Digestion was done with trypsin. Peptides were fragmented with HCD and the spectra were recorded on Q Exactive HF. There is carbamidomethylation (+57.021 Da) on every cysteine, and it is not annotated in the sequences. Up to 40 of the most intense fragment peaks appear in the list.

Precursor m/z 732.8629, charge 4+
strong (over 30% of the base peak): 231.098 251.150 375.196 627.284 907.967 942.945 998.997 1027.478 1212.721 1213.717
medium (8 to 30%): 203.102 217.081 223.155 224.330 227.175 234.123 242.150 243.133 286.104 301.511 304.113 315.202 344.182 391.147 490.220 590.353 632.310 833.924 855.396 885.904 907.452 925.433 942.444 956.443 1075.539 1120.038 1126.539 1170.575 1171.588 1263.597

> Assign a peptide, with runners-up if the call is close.
VSSTDVTEILLEQSYHVATLDHDAER [99%]

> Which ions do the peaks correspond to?
y3 = 375.196; y5 = 627.284; y7 = 855.396; y8 = 956.443; y9 = 1027.478; y10 = 1126.539; y11 = 1263.597; y11(2+) = 632.310; y15(2+) = 885.904; y16(2+) = 942.444; y17(2+) = 998.997; y19(2+) = 1120.038; y20(2+) = 1170.575; b5 = 490.220; internal STD-H2O = 286.104; internal STD = 304.113; internal TEI = 344.182; internal SSTD = 391.147; y16(2+) iso1 = 942.945

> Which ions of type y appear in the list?
y3, y5, y7, y8, y9, y10, y11, y15, y16, y17, y19 and y20.